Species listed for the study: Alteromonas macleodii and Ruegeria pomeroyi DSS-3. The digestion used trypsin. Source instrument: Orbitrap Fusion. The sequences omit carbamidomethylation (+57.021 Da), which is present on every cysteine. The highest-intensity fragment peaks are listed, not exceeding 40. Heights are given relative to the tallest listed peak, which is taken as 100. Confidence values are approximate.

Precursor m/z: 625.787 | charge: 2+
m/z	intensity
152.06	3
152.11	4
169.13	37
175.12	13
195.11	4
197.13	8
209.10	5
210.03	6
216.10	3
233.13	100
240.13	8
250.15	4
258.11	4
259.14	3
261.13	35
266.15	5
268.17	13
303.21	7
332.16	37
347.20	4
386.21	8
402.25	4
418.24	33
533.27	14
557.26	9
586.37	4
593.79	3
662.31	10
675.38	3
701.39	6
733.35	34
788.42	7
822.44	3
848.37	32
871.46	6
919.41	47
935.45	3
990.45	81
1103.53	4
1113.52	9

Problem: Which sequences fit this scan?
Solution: M[+15.9949]IAADAEDAATR (0.99)

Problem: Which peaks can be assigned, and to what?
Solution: 175.12: y1; 347.20: y3; 418.24: y4; 533.27: y5; 662.31: y6; 733.35: y7; 848.37: y8; 919.41: y9; 990.45: y10; 1103.53: y11; 261.13: b2; 332.16: b3; 259.14: y2-NH3; 197.13: b2-CH4SO; 268.17: b3-CH4SO; 233.13: a2; 593.79: parent-CH4SO++; 258.11: int. AAD

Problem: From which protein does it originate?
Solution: TIGR02300 family protein (SPO3623, Q5LME0, Ruegeria pomeroyi), residues 45 to 56.

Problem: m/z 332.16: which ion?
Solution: Peak m/z 332.16 -> b3: the first 3 residues (MIA), charge 1+.